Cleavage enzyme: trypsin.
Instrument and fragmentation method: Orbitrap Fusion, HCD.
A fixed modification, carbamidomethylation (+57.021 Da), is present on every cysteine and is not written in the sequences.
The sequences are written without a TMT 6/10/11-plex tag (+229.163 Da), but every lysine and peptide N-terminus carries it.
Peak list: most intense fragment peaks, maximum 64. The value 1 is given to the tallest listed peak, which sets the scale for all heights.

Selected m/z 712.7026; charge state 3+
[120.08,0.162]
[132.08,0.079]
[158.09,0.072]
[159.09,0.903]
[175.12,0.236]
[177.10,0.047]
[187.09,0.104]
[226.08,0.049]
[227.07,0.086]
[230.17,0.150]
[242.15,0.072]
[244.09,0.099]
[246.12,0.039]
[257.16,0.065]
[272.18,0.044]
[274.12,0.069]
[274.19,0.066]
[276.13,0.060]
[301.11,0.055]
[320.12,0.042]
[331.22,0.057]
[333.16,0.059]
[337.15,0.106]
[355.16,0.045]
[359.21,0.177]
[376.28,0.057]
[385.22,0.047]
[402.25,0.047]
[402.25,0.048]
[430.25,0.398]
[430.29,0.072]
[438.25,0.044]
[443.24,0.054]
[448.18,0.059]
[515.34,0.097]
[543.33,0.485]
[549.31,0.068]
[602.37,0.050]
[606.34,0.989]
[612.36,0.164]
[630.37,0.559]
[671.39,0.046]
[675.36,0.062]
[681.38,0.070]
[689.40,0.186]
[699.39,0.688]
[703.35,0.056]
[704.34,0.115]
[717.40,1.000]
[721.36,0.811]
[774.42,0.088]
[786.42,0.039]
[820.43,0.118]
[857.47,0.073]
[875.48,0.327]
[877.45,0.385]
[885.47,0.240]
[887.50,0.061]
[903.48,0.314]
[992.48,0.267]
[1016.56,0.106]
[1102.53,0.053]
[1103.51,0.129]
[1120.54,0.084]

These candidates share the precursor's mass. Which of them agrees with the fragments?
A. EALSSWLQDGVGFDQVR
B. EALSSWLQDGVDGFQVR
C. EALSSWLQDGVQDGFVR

B (EALSSWLQDGVDGFQVR). Matches (b and y ions) = 15 for A, 17 for B and 14 for C.

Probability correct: 99%
Peak identities:
120.08  immonium F
158.09  y1-NH3
159.09  immonium W
175.12  y1
230.17  intact tag
242.15  internal LQ
244.09  internal QD
246.12  internal SW-CO
257.16  y2-NH3
274.12  internal SW
274.19  y2
276.13  internal FQ
301.11  internal QDG
320.12  internal DGF
331.22  a1
333.16  internal GFQ
359.21  b1
385.22  y3-NH3
402.25  y3
402.25  a2
430.25  b2
448.18  internal DGFQ
515.34  a3
543.33  b3
549.31  y4
602.37  a4
606.34  y5
612.36  b4-H2O
630.37  b4
689.40  a5
699.39  b5-H2O
703.35  y6-H2O
704.34  y6-NH3
717.40  b5
721.36  y6
820.43  y7
875.48  a6
877.45  y8
885.47  b6-H2O
903.48  b6
992.48  y9
1016.56  b7
1102.53  y10-H2O
1103.51  y10-NH3
1120.54  y10